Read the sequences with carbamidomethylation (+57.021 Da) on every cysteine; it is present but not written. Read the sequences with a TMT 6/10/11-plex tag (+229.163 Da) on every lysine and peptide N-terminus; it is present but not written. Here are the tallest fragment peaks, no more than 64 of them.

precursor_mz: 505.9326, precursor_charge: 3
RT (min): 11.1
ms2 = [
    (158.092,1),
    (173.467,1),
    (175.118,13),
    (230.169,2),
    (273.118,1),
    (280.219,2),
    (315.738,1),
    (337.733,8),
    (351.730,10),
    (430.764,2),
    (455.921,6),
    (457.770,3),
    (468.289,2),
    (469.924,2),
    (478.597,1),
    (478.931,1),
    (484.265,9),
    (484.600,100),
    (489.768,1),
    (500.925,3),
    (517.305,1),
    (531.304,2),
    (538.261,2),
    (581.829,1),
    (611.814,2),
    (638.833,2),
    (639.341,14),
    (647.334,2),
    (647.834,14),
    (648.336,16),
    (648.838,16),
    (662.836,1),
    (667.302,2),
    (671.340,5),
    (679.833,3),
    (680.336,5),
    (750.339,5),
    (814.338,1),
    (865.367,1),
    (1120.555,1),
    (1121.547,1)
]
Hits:
* KDM(+15.99)EFTDR (prob. 0.90)
Elemental formula: C59[13C]8H108N14[15N]2O21S
Explained intensity: 54%
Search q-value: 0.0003
Species: Chaetomium thermophilum
Precursor neutral mass: 1514.776 Da
Interpreted peaks: y1-NH3 = 158.09, y1 = 175.12, cleaved tag = 230.17, y2-NH3 = 273.12, b2++ = 351.73, p-CH4SO+++ = 484.60, b4++ = 489.77, y4 = 538.26, y5 = 667.30, b7++ = 671.34, y6-CH4SO = 750.34, y6 = 814.34, y7-CH4SO = 865.37

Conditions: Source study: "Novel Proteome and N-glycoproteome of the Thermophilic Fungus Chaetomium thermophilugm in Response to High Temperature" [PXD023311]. The analysed material came from Thermochaetoides thermophila. Proteins were cut into peptides with trypsin. Mass spectrometer: Q Exactive Plus. Fragmentation method: HCD.